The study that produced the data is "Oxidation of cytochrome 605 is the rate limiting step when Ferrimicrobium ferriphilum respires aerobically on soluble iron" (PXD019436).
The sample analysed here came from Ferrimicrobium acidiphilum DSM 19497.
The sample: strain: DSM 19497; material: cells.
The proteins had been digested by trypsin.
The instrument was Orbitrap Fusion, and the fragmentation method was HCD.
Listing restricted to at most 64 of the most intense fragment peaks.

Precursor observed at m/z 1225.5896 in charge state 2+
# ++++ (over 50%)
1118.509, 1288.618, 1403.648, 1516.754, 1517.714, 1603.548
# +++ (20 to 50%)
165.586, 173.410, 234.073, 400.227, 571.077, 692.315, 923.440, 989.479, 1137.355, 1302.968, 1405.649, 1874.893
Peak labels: 400.227 y3 +PQR | 989.479 y7 | 1118.509 y8 +E | 1288.618 y10 +GL | 1403.648 y11 +D | 1516.754 y12 +L | 692.315 b6
Best hit: ITQYADELLDGLEELEW(diox)PQR (35%); else anything else (65%)
Observed mass: 2449.165 Da